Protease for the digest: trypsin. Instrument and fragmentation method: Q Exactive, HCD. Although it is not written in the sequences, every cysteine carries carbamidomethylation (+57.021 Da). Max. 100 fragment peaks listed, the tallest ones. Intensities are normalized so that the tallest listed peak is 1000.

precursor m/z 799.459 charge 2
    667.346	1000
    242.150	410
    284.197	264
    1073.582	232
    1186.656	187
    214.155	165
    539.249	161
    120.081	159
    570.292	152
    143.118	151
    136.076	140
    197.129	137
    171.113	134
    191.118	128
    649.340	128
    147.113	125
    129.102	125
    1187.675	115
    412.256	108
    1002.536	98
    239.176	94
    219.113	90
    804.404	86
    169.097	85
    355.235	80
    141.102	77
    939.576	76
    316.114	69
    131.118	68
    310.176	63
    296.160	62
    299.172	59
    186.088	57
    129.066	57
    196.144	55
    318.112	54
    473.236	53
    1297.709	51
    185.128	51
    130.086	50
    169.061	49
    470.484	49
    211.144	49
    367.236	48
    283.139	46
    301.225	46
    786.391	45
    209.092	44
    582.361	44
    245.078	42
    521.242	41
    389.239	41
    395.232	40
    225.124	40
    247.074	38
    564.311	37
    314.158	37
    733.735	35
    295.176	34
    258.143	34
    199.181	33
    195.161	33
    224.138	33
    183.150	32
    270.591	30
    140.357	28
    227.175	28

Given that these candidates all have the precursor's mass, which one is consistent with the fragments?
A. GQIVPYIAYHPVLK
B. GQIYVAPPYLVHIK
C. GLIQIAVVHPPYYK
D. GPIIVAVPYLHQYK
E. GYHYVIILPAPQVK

Choose C, GLIQIAVVHPPYYK.

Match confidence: confident
Annotation:
- y1-H2O, 129.102
- y1-NH3, 130.086
- imm(Y), 136.076
- a2, 143.118
- y1, 147.113
- b2, 171.113
- int IA, 185.128
- int LI-CO, 199.181
- int IQ-CO, 214.155
- int LI, 227.175
- int IQ, 242.150
- b3, 284.197
- y2, 310.176
- int LIQ, 355.235
- b4-NH3, 395.232
- b4, 412.256
- y3, 473.236
- int PPYY, 521.242
- y4, 570.292
- y5, 667.346
- y6, 804.404
- y8, 1002.536
- y9, 1073.582
- y10, 1186.656